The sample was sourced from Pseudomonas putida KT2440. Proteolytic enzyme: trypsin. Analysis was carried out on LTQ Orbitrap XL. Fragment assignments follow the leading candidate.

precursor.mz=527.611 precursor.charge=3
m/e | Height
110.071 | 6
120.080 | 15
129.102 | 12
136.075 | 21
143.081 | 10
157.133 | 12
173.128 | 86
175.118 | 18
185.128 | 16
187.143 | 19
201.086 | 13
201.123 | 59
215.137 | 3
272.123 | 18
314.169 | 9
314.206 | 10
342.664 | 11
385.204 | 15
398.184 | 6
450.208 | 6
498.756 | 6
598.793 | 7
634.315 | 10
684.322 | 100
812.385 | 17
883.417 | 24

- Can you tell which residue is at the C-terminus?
  R = arginine.

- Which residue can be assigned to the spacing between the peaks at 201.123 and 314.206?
  The gap is 113.083, which matches leucine or isoleucine (L/I), residue mass 113.084.

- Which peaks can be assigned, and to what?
  175.118 y1, 450.208 y4, 684.322 y6, 342.664 y6++, 812.385 y7, 883.417 y8, 498.756 y9++, 598.793 y11++, 634.315 y12++, 201.123 b2, 314.206 b3, 398.184 y7-NH3++, 173.128 a2, 143.081 int. AA, 157.133 int. IA-CO, 185.128 int. IA, 201.086 int. AE, 272.123 int. AAE, 314.169 int. AEL, 385.204 int. IAAE, 110.071 immonium H

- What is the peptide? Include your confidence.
  SLIAAELAQPHGSMR
Confidence: 0.99
Other contenders: none close

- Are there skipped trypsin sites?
  None present.

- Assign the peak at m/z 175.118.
  The ion at m/z 175.118 is y1, corresponding to the last residue (R), charge 1+.

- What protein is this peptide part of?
  HTH-type transcriptional regulatory protein TyrR (dctD-I, Q88R71), residues 416 to 430.